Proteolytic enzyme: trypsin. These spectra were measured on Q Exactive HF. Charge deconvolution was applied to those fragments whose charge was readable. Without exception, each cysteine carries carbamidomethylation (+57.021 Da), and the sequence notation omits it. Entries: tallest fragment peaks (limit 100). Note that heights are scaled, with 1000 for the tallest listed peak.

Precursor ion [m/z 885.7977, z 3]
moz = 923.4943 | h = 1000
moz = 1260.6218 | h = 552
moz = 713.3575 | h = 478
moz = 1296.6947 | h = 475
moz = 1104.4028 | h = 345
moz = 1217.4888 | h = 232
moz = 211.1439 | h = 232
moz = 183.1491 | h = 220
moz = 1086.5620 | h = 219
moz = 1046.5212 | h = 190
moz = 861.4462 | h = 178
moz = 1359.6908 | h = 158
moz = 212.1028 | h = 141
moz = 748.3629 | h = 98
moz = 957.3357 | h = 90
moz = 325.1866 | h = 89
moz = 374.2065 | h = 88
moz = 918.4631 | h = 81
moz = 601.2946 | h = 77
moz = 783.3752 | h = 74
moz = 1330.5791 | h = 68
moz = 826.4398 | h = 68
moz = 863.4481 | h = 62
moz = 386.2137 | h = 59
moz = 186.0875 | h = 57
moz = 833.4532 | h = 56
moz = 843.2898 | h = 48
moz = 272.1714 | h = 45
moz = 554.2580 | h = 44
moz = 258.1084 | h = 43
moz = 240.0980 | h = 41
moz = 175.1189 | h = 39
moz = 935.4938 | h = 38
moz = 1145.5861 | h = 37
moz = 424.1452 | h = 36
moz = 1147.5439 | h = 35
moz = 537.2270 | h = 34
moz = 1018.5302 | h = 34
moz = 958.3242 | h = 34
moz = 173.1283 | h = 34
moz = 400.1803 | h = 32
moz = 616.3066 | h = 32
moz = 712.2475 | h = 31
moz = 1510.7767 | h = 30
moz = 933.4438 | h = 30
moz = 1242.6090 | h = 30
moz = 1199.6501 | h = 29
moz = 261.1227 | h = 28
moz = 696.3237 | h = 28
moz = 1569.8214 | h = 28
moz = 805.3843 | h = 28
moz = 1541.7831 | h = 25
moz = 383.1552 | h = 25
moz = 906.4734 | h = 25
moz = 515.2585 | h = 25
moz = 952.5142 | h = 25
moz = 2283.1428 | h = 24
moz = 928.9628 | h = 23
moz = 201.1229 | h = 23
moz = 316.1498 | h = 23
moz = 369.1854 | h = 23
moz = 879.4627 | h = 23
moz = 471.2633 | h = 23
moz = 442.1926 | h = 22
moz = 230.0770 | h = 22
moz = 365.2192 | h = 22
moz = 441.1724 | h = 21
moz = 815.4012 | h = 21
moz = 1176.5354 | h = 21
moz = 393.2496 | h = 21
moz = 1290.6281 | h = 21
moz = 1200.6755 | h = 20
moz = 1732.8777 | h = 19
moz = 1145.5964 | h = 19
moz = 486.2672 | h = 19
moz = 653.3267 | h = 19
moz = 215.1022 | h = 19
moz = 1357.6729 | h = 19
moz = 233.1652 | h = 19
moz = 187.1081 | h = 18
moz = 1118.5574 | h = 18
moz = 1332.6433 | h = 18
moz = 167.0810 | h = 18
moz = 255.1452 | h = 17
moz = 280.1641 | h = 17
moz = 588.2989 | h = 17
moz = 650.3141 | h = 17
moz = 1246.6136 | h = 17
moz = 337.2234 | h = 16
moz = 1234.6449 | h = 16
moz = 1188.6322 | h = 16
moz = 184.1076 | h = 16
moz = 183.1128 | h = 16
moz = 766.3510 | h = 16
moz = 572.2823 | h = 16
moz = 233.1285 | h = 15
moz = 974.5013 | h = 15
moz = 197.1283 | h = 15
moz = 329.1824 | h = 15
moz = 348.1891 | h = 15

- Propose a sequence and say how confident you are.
  LTRDDFLGQVDVPLYPLPTENPR
How sure: 99%

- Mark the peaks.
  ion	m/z
y1	175.1189
int. PL-CO	183.1491
int. NP-CO	184.1076
int. GQ	186.0875
int. VD-CO	187.1081
b2-H2O	197.1283
int. PL	211.1439
int. NP	212.1028
int. VD	215.1022
int. YP-CO	233.1285
y2-NH3	255.1452
int. YP	261.1227
y2	272.1714
y3-NH3	369.1854
int. PLY	374.2065
y3	386.2137
int. GQVD	400.1803
int. PTEN	442.1926
int. PLYP	471.2633
b4	486.2672
y4	515.2585
b5	601.2946
y5	616.3066
y6-NH3	696.3237
y6	713.3575
b6	748.3629
y7	826.4398
a7	833.4532
b7	861.4462
y8-NH3	906.4734
b8	918.4631
y8	923.4943
a9	1018.5302
b9	1046.5212
y9	1086.5620
b10	1145.5964
y10	1199.6501
b11-H2O	1242.6090
b11	1260.6218
y11	1296.6947
b12	1359.6908
y13	1510.7767
b14	1569.8214
b15	1732.8777

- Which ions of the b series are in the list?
  b4, b5, b6, b7, b8, b9, b10, b11, b12, b14 and b15.

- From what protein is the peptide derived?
  E3 ubiquitin-protein ligase (Nedd4, A0A9J7FSC3), residues 152 to 174 (other genes whose proteins hold it: 2).

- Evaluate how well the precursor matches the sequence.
  From the calculated m/z, 885.7974, an error of +0.3 ppm follows.

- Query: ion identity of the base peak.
  At m/z 923.4943 the ion is y8, which denotes the last 8 residues (PLPTENPR), charge 1+.